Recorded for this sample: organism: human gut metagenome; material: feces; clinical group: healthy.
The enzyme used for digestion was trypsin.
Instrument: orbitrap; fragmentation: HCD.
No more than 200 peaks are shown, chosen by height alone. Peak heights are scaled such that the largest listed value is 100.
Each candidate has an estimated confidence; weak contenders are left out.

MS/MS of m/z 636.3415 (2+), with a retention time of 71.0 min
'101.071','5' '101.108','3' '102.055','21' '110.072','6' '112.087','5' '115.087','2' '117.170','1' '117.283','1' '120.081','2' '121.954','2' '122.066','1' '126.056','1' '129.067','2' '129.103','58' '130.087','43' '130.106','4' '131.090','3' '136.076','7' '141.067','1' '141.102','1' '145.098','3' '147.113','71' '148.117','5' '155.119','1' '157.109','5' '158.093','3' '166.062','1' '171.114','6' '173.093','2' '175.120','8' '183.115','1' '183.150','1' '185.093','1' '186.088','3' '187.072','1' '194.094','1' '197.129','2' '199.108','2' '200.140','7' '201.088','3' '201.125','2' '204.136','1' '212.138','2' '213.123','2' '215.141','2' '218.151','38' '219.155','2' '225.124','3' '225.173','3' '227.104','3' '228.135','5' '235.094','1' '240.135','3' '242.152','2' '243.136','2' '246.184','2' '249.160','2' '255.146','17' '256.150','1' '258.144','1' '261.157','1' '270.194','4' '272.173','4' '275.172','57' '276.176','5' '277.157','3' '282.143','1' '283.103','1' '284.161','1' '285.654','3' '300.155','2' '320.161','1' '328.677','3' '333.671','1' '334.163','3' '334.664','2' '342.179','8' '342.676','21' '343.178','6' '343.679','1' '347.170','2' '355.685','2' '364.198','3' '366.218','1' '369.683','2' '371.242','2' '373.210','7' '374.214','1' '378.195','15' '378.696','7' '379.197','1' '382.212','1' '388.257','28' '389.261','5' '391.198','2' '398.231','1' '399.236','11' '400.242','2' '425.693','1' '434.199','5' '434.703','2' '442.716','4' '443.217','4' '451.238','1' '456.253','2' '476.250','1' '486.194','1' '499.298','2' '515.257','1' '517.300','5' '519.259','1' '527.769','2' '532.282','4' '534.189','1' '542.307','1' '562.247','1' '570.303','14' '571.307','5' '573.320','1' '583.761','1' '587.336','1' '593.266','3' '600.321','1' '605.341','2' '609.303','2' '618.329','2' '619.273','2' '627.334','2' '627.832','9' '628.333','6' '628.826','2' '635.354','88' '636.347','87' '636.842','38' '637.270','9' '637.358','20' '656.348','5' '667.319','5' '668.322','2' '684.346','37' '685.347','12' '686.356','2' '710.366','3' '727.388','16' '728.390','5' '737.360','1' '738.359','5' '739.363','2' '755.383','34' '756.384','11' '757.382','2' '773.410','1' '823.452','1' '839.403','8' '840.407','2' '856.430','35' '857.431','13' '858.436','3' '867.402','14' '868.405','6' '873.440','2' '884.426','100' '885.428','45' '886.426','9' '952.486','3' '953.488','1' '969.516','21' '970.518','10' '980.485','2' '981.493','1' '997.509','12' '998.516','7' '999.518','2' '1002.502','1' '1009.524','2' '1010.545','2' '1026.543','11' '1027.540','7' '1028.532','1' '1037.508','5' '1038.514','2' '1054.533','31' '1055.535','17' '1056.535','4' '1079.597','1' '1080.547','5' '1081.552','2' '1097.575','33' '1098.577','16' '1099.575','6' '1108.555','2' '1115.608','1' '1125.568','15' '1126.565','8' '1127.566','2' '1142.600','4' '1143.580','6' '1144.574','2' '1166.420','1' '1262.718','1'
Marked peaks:
mz,ion
147.113,y(1)+ +K
218.151,y(2)+ +A
275.172,y(3)+ +G
388.257,y(4)+ +L
517.300,y(5)+ +E
873.440,y(9)+
270.194,b(2)+ +RL
399.236,b(3)+ +E
570.303,b(5)+ +GN
684.346,b(6)+ +N
342.676,b(6)++
755.383,b(7)+ +A
378.195,b(7)++
884.426,b(8)+ +E
442.716,b(8)++
997.509,b(9)+ +L
1054.533,b(10)+ +G
527.769,b(10)++
1125.568,b(11)+ +A
129.103,y(1)-H2O+
130.087,y(1)-NH3+
200.140,y(2)-H2O+
201.125,y(2)-NH3+
258.144,y(3)-NH3+
382.212,b(3)-NH3+
667.319,b(6)-NH3+
333.671,b(6)-H2O++
334.163,b(6)-NH3++
738.359,b(7)-NH3+
369.683,b(7)-NH3++
867.402,b(8)-NH3+
434.199,b(8)-NH3++
980.485,b(9)-NH3+
1037.508,b(10)-NH3+
519.259,b(10)-NH3++
371.242,a(3)+
542.307,a(5)+
656.348,a(6)+
727.388,a(7)+
856.430,a(8)+
969.516,a(9)+
1026.543,a(10)+
1097.575,a(11)+
627.334,precursor-H2O++
627.832,precursor-NH3++
101.071,internal-GA-CO
129.067,internal-GA
158.093,internal-NA-CO
171.114,internal-LG
173.093,internal-AE-CO
186.088,internal-NA
187.072,internal-EG
201.088,internal-AE
215.141,internal-LE-CO
225.124,internal-LE-H2O
242.152,internal-LGA
243.136,internal-LE
300.155,internal-LEG
101.108,imm(K)
102.055,imm(E)
112.087,imm(R-NH3)
130.106,y(1)-H2O+ 13C
131.090,y(1)-NH3+ 13C
148.117,y(1)+ 13C
219.155,y(2)+ 13C
276.176,y(3)+ 13C
334.664,b(6)-NH3++ 13C
343.178,b(6)++ 13C
343.679,b(6)++ 13C2
378.696,b(7)++ 13C
379.197,b(7)++ 13C2
389.261,y(4)+ 13C
400.242,b(3)+ 13C
434.703,b(8)-NH3++ 13C
443.217,b(8)++ 13C
571.307,b(5)+ 13C
628.333,precursor-NH3++ 13C
668.322,b(6)-NH3+ 13C
685.347,b(6)+ 13C
686.356,b(6)+ 13C2
728.390,a(7)+ 13C
739.363,b(7)-NH3+ 13C
756.384,b(7)+ 13C
757.382,b(7)+ 13C2
857.431,a(8)+ 13C
858.436,a(8)+ 13C2
868.405,b(8)-NH3+ 13C
885.428,b(8)+ 13C
886.426,b(8)+ 13C2
970.518,a(9)+ 13C
981.493,b(9)-NH3+ 13C
998.516,b(9)+ 13C
999.518,b(9)+ 13C2
1027.540,a(10)+ 13C
1038.514,b(10)-NH3+ 13C
1055.535,b(10)+ 13C
1056.535,b(10)+ 13C2
1098.577,a(11)+ 13C
1099.575,a(11)+ 13C2
1126.565,b(11)+ 13C
1127.566,b(11)+ 13C2
Peptide: RLEGNNAELGAK (0.99)
Modifications: none
Chemical formula: C52H90N18O19
Precursor mass error: +4.3 ppm
Backbone bonds with an ion: 9 of 11
Termini: one end was not made by the enzyme
Order taken from the database: R1-L2, G4-N5